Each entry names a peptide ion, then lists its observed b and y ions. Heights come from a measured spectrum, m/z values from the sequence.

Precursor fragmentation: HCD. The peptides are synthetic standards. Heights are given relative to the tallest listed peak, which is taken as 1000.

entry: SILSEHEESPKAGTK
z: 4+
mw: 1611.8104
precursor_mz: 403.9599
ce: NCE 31
msms:
  946.484: 169  # y(9)
  817.441: 130  # y(8)
  706.854: 63  # y(13)^2
  688.399: 108  # y(7)
  650.312: 1000  # y(12)^2
  606.796: 239  # y(11)^2
  601.367: 175  # y(6)
  542.275: 768  # y(10)^2
  504.314: 81  # y(5)
  473.746: 39  # y(9)^2
  471.572: 726  # y(13)^3
  433.877: 422  # y(12)^3
  409.224: 36  # y(8)^2
  404.867: 56  # y(11)^3
  376.219: 263  # y(4)
  361.852: 169  # y(10)^3
  344.703: 147  # y(7)^2
  305.182: 100  # y(3)
  301.187: 108  # y(6)^2
  248.160: 47  # y(2)
  201.127: 371  # y(6)^3
  201.123: 371  # b(2)
  147.113: 165  # y(1)

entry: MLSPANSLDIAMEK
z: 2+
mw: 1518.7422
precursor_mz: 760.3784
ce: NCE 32
msms:
  1388.709: 46  # y(13)
  1275.625: 484  # y(12)
  1188.593: 869  # y(11)
  1091.540: 464  # y(10)
  1020.503: 762  # y(9)
  906.460: 409  # y(8)
  819.428: 242  # y(7)
  706.344: 341  # y(6)
  638.316: 361  # y(12)^2
  614.297: 49  # b(6)
  594.800: 1000  # y(11)^2
  591.317: 328  # y(5)
  546.274: 26  # y(10)^2
  478.233: 338  # y(4)
  407.196: 196  # y(3)
  332.164: 388  # b(3)
  276.155: 171  # y(2)
  245.132: 588  # b(2)
  147.113: 115  # y(1)

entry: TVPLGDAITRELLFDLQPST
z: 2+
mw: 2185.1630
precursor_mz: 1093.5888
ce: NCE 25
msms:
  1883.027: 118  # b(17)
  1754.969: 40  # b(16)
  1641.885: 28  # b(15)
  1603.869: 2  # y(14)
  1532.832: 3  # y(13)
  1526.858: 110  # b(14)
  1419.748: 17  # y(12)
  1379.789: 121  # b(13)
  1318.700: 8  # y(11)
  1266.705: 100  # b(12)
  1153.621: 24  # b(11)
  1034.060: 6  # b(19)^2
  1033.556: 2  # y(9)
  1024.579: 21  # b(10)
  993.531: 117  # y(18)^2
  990.544: 11  # b(18)^2
  942.017: 64  # b(17)^2
  920.472: 31  # y(8)
  877.988: 36  # b(16)^2
  868.477: 7  # b(9)
  821.446: 87  # b(15)^2
  807.388: 56  # y(7)
  767.430: 10  # b(8)
  763.932: 40  # b(14)^2
  690.398: 26  # b(13)^2
  660.320: 53  # y(6)
  654.346: 9  # b(7)
  633.856: 11  # b(12)^2
  545.293: 15  # y(5)
  468.282: 2  # b(5)
  432.209: 112  # y(4)
  411.260: 6  # b(4)
  304.150: 1000  # y(3)
  298.176: 9  # b(3)
  207.098: 44  # y(2)
  201.123: 34  # b(2)
  120.066: 1  # y(1)

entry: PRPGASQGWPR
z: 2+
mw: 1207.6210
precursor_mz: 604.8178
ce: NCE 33
msms:
  1034.517: 36  # b(10)
  955.474: 1000  # y(9)
  937.464: 236  # b(9)
  858.422: 37  # y(8)
  801.400: 24  # y(7)
  751.385: 96  # b(8)
  730.363: 31  # y(6)
  694.363: 25  # b(7)
  556.291: 57  # y(10)^2
  517.762: 11  # b(10)^2
  515.273: 25  # y(4)
  479.272: 13  # b(5)
  478.241: 142  # y(9)^2
  458.251: 16  # y(3)
  376.196: 18  # b(8)^2
  272.172: 80  # y(2)
  254.161: 614  # b(2)
  175.119: 94  # y(1)

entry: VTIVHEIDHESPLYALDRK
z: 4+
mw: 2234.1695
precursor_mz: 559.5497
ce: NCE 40
msms:
  1062.594: 286  # y(9)
  975.562: 384  # y(8)
  765.425: 886  # y(6)
  735.883: 93  # b(13)^2
  722.365: 198  # y(12)^2
  679.341: 255  # b(12)^2
  630.815: 534  # b(11)^2
  608.308: 126  # y(15)^3
  602.362: 1000  # y(5)
  587.299: 229  # b(10)^2
  531.325: 732  # y(4)
  488.285: 171  # y(8)^2
  418.241: 385  # y(3)
  340.192: 106  # b(6)^2
  314.207: 68  # b(3)
  303.214: 577  # y(2)
  201.123: 884  # b(2)
  152.111: 87  # y(2)^2
  147.113: 747  # y(1)

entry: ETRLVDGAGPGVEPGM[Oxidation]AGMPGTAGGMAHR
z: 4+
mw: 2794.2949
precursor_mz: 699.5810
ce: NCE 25
msms:
  1281.643: 106  # b(13)
  1213.557: 10  # y(13)
  1152.601: 37  # b(12)
  1142.519: 19  # y(12)
  1085.498: 15  # y(11)
  1053.532: 78  # b(11)
  977.440: 13  # y(21)^2
  954.457: 180  # y(10)
  948.929: 42  # y(20)^2
  899.458: 172  # b(9)
  857.405: 28  # y(9)
  842.437: 109  # b(8)
  822.358: 60  # y(17)^2
  800.383: 21  # y(8)
  771.400: 27  # b(7)
  757.837: 481  # y(16)^2
  714.378: 52  # b(6)
  709.310: 37  # y(15)^2
  699.336: 1000  # y(7)
  651.962: 18  # y(21)^3
  641.325: 23  # b(13)^2
  632.955: 45  # y(20)^3
  628.298: 77  # y(6)
  607.282: 23  # y(13)^2
  599.351: 11  # b(5)
  576.804: 42  # b(12)^2
  571.763: 11  # y(12)^2
  571.277: 29  # y(5)
  527.270: 54  # b(11)^2
  505.560: 168  # y(16)^3
  498.759: 10  # b(10)^2
  477.732: 147  # y(10)^2
  450.233: 20  # b(9)^2
  400.695: 13  # y(8)^2
  350.171: 14  # y(7)^2
  314.653: 12  # y(6)^2
  312.178: 11  # y(2)
  175.119: 25  # y(1)

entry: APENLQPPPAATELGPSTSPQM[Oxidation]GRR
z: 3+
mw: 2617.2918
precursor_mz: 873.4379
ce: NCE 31
msms:
  1302.658: 9  # y(12)
  1225.608: 19  # y(23)^2
  1189.574: 13  # y(11)
  1161.087: 28  # y(22)^2
  1104.066: 53  # y(21)^2
  1047.523: 93  # y(20)^2
  1015.521: 82  # b(10)
  983.494: 1000  # y(19)^2
  944.484: 10  # b(9)
  934.968: 139  # y(18)^2
  886.441: 51  # y(17)^2
  802.396: 9  # y(15)^2
  766.878: 9  # y(14)^2
  653.325: 152  # b(6)
  651.833: 11  # y(12)^2
  595.291: 7  # y(11)^2
  535.277: 13  # y(4)
  525.267: 174  # b(5)
  412.183: 120  # b(4)
  388.242: 8  # y(3)
  298.140: 49  # b(3)
  175.119: 72  # y(1)
  169.097: 67  # b(2)

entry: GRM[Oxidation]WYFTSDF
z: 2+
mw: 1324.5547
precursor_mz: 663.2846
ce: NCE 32
msms:
  1160.483: 212  # b(9)
  1045.456: 119  # b(8)
  958.424: 213  # b(7)
  857.376: 581  # b(6)
  710.308: 605  # b(5)
  616.261: 32  # y(5)
  547.245: 213  # b(4)
  479.716: 77  # b(7)^2
  469.193: 55  # y(4)
  368.145: 85  # y(3)
  361.165: 54  # b(3)
  355.658: 36  # b(5)^2
  281.113: 568  # y(2)
  214.130: 76  # b(2)
  166.086: 1000  # y(1)